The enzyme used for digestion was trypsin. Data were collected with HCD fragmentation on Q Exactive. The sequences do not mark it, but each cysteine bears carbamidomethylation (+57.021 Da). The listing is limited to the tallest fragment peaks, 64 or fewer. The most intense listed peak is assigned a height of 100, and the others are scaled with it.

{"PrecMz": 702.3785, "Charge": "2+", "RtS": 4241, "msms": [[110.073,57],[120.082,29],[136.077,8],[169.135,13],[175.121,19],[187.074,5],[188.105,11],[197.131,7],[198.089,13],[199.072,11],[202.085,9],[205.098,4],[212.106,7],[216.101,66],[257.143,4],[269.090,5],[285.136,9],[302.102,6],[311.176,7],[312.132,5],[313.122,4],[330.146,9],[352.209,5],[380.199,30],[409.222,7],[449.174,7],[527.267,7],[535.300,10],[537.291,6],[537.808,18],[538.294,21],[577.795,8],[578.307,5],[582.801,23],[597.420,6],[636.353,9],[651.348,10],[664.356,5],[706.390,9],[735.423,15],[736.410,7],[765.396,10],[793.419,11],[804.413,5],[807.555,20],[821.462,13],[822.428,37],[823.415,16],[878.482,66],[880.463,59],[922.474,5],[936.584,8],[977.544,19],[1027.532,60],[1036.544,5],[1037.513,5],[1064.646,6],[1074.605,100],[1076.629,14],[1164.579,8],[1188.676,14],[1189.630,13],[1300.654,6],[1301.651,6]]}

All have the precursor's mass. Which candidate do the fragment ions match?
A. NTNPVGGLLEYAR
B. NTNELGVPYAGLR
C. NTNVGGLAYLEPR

A, peptide NTNPVGGLLEYAR. b and y ions matched in the spectrum: 10 for A, 5 for B and 5 for C.

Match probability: 99%
Ions assigned:
1074.61,y10+
216.10,b2+
878.48,y8+
175.12,y1+
977.54,y9+
537.81,y10++
198.09,b2-H2O+
821.46,y7+
199.07,b2-NH3+
188.11,a2+
651.35,y5+
636.35,y12-H2O++
330.15,b3+
136.08,imm(Y)
409.22,y3+
311.18,NPV internal
312.13,b3-H2O+
313.12,b3-NH3+